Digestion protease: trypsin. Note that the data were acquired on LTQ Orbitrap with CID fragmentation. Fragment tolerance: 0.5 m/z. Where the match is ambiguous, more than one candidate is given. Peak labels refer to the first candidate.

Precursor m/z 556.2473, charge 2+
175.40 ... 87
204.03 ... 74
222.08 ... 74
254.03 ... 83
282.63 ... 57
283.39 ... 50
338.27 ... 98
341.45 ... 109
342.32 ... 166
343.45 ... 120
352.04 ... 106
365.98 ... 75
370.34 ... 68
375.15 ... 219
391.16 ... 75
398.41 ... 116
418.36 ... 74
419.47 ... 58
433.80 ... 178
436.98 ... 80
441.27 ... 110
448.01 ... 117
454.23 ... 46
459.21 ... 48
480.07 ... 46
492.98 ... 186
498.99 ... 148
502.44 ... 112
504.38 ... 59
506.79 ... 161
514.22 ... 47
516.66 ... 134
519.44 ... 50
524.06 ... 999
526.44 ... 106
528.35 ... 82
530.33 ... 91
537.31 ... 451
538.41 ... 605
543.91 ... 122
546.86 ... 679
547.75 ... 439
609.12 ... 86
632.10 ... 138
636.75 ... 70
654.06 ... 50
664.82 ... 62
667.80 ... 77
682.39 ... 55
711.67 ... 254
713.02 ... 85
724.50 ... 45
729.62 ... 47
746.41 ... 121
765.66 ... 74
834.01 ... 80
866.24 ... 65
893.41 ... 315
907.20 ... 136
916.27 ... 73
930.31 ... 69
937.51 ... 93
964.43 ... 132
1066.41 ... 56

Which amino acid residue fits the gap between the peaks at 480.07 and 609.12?
Gap of 129.05 observed, consistent with residue mass 129.04 for glutamate (E).

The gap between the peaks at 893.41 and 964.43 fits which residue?
They sit 71.02 apart, and that matches alanine (A) (residue mass 71.04).

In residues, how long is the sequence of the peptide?
Number of residues: 9.

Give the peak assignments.
546.86 [precursor-18^2], 893.41 [y(7)], 375.15 [y(3)], 964.43 [y(8)], 746.41 [y(6)], 338.27 [a(3)], 609.12 [b(5)], 866.24 [b(7)], 480.07 [b(4)]

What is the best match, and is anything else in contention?
M(ox)AFNEQEAR (confidence 99%)

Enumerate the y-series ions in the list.
y3, y6, y7 and y8.

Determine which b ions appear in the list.
b4, b5 and b7.